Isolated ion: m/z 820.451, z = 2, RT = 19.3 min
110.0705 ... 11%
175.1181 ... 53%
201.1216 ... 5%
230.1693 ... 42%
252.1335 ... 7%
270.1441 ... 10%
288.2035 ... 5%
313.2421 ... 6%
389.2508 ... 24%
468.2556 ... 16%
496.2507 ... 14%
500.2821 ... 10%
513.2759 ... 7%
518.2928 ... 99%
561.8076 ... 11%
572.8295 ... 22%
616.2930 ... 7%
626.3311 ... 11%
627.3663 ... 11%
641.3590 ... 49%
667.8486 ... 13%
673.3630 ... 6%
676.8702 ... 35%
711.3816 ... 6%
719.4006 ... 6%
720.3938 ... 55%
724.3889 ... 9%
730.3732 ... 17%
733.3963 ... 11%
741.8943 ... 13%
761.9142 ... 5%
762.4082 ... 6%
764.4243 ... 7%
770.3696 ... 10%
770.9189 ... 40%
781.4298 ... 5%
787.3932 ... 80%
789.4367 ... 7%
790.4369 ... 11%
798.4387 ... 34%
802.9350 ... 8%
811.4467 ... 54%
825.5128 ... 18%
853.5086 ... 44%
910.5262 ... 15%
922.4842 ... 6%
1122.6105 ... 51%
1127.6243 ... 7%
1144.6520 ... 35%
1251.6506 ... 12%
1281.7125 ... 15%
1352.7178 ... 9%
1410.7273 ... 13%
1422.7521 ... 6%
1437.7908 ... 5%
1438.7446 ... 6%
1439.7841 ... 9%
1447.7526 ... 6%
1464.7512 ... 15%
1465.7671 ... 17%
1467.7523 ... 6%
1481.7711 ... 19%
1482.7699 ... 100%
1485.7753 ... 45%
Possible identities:
1) VTSAHK[TMT6plex]GPDETLR	almost certain
Mods: a TMT 6/10/11-plex tag on K6
Molecular formula: C67[13C]4H119N20[15N]O23
Theoretical neutral mass: 1638.8892 Da
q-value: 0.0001
From protein: Bifunctional phosphoribosylaminoimidazole carboxylase/phosphoribosylaminoimidazole succinocarboxamide synthetase (PAICS, P22234)
Species: Homo sapiens
Order taken from the database: S3-A4, P8-D9
Peak annotations: 518.2928 [y4]; 787.3932 [y7]; 720.3938 [y11 2+]; 811.4467 [prec-H2O 2+]; 175.1181 [y1]; 1122.6105 [b9]; 641.3590 [y9 2+]; 853.5086 [b6]; 230.1693 [cleaved tag]; 770.9189 [y12 2+]; 1144.6520 [y8]; 389.2508 [y3]; 572.8295 [y8 2+]; 825.5128 [a6]; 730.3732 [y6]; 468.2556 [a5]; 910.5262 [b7]; 1281.7125 [y9]; 496.2507 [b5]; 667.8486 [b11-H2O 2+]; 1251.6506 [b10]; 110.0705 [imm H]; 733.3963 [b12 2+]; 627.3663 [internal-K[TMT6plex]GPD]; 561.8076 [b9 2+]; 626.3311 [b10 2+]; 270.1441 [b3-H2O]; 770.3696 [y7-NH3]; 500.2821 [y4-H2O]; 724.3889 [b12-H2O 2+]; 1439.7841 [y11]; 1127.6243 [y8-NH3]; 616.2930 [y5-NH3]; 1422.7521 [y11-NH3]; 711.3816 [y11-H2O 2+]; 762.4082 [y12-NH3 2+]; 288.2035 [y2]; 201.1216 [b2]; 761.9142 [y12-H2O 2+]

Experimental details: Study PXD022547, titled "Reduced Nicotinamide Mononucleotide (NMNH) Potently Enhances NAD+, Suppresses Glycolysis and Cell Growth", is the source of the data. Sample origin: Homo sapiens. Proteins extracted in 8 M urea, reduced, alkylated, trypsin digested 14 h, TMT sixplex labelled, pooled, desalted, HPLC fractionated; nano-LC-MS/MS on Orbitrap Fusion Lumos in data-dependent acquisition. Conditions of this sample: material: cultured cells. For digestion, trypsin was used. Instrument: Orbitrap Fusion Lumos; fragmentation: HCD.